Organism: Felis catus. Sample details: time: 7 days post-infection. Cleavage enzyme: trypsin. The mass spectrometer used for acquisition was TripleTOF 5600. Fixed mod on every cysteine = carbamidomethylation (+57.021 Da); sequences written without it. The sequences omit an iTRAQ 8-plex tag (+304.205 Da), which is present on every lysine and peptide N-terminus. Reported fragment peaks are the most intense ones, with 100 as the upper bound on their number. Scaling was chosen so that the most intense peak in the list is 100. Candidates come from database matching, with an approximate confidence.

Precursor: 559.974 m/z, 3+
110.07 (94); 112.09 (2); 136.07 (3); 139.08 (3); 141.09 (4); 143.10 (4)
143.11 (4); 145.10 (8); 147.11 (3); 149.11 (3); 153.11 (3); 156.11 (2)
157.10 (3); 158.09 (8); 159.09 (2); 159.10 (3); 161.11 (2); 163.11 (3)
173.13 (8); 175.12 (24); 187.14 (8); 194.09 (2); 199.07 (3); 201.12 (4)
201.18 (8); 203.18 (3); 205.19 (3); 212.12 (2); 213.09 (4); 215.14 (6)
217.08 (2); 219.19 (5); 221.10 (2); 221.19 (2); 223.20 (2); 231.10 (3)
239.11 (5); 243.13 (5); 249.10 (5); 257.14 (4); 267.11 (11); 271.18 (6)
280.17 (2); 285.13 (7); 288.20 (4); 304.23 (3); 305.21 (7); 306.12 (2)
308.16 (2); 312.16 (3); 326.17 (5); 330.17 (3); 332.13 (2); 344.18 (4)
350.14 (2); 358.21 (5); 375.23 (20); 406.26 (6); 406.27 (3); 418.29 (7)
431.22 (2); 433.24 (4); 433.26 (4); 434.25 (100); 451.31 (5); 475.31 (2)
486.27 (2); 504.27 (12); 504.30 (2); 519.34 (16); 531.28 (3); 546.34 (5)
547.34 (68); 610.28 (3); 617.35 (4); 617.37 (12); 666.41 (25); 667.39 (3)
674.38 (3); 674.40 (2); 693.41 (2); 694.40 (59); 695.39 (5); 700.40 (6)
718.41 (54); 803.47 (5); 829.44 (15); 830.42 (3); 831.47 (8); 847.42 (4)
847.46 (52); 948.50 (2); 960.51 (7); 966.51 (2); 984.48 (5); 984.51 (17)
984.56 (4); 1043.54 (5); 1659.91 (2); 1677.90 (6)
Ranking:
- ELFHETLESLR (prob. 99%)
Formula: C68[13C]7H120N19[15N]O23 | Monoisotopic mass: 1676.9040 Da | Intensity explained: 82% | Bonds covered: 10 of 10 | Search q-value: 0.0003 | From protein: Myosin heavy chain 14 (MYH14, A0ABI8A7B1) | Protein positions: 351-361 | Species: Felis catus
Annotated peaks: {"imm H": 110.07, "imm R-NH3": 112.09, "y1-NH3": 158.09, "int. SL-CO": 173.13, "y1": 175.12, "int. TL-CO": 187.14, "int. ES-H2O": 199.07, "int. SL": 201.12, "int. ET-H2O": 213.09, "int. TL": 215.14, "int. ES": 217.08, "int. ET": 231.10, "int. HE-CO": 239.11, "int. LE": 243.13, "int. HE-H2O": 249.10, "int. FH-CO": 257.14, "int. HE": 267.11, "y2-NH3": 271.18, "int. FH": 285.13, "y2": 288.20, "whole tag": 305.21, "int. LES-H2O": 312.16, "int. ETL-H2O": 326.17, "int. LES": 330.17, "int. ETL": 344.18, "y3-NH3": 358.21, "y3": 375.23, "a1": 406.26, "int. TLES": 431.22, "b1": 434.25, "y4-H2O": 486.27, "y4": 504.27, "a2": 519.34, "b6^2": 531.28, "b2": 547.34, "y5": 617.37, "a3": 666.41, "b3": 694.40, "y6-H2O": 700.40, "y6": 718.41, "a4": 803.47, "y7-H2O": 829.44, "y7-NH3": 830.42, "b4": 831.47, "y7": 847.46, "b5": 960.51, "y8-H2O": 966.51, "y8": 984.51, "b6-H2O": 1043.54, "precursor": 1677.90}